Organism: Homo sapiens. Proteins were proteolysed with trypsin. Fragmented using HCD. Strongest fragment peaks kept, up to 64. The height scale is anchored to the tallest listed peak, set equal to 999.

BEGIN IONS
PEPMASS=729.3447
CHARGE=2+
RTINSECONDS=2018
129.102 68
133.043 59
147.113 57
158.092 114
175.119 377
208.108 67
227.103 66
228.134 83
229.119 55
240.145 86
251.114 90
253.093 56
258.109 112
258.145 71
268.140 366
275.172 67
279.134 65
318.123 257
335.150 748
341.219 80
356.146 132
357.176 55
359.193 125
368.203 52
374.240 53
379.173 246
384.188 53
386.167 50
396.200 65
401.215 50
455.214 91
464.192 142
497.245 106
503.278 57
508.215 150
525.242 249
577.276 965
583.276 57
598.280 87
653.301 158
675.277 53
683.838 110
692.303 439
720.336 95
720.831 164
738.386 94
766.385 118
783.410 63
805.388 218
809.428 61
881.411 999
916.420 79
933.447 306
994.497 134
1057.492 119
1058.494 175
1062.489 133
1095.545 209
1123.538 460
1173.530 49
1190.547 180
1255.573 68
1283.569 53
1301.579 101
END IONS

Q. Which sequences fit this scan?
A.
* [-17.0265]-QRQEQIDLEC[+57.0215]R: 99%

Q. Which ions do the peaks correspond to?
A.
* 133.04 = imm C(cam)
* 158.09 = y1-NH3
* 175.12 = y1
* 229.12 = int. ID
* 240.15 = a2
* 251.11 = b2-NH3
* 258.11 = int. QE
* 268.14 = b2
* 318.12 = y2-NH3
* 335.15 = y2
* 357.18 = int. QID
* 368.20 = a3
* 379.17 = b3-NH3
* 386.17 = int. QEQ
* 396.20 = b3
* 464.19 = y3
* 497.25 = a4
* 508.22 = b4-NH3
* 525.24 = b4
* 577.28 = y4
* 653.30 = b5
* 675.28 = y5-NH3
* 692.30 = y5
* 720.34 = prec-H2O²⁺
* 720.83 = prec-NH3²⁺
* 738.39 = a6
* 766.39 = b6
* 805.39 = y6
* 881.41 = b7
* 916.42 = y7-NH3
* 933.45 = y7
* 994.50 = b8
* 1062.49 = y8
* 1095.55 = a9
* 1123.54 = b9
* 1173.53 = y9-NH3
* 1190.55 = y9
* 1255.57 = a10
* 1283.57 = b10

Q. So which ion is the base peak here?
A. That's b7 at m/z 881.411, in other words the first 7 residues (QRQEQID), charge 1+.

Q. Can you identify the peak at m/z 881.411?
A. Peak m/z 881.411 -> b7: the first 7 residues (QRQEQID), charge 1+.

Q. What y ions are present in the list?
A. y1, y2, y3, y4, y5, y6, y7, y8 and y9.

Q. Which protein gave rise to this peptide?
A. Nuclear receptor corepressor 1 (NCOR1, O75376), residues 978 to 988.